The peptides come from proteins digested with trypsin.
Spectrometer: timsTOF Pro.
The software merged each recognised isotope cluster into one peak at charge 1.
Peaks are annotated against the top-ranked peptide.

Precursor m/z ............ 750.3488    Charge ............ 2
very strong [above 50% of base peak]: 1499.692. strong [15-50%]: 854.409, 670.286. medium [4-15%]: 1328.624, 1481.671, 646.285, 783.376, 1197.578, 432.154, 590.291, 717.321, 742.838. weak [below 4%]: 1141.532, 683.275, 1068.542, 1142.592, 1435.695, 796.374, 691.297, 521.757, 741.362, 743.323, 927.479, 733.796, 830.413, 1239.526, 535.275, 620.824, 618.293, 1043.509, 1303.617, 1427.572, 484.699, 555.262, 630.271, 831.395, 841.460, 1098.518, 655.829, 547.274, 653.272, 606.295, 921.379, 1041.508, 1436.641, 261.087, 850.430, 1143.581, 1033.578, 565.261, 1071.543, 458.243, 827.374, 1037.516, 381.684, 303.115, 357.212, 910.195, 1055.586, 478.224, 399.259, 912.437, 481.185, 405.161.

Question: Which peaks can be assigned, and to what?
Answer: y4 at 555.262, y5 at 670.286, y6 at 783.376, y7 at 854.409, y8 at 1068.542, y9 at 1197.578, y10 at 1328.624, b3 at 303.115, b4 at 432.154, b5 at 646.285, b6 at 717.321, b7 at 830.413, b10 at 1239.526, y5-NH3 at 653.272, y9-H2O(2+) at 590.291, a5 at 618.293, precursor at 1499.692, int. K(hib)AI at 399.259

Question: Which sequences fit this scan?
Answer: GNMEK(hib)AIDM(ox)FNK
P(correct): 90%

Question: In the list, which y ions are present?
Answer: y4, y5, y6, y7, y8, y9 and y10.

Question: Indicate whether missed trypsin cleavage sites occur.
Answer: It has none.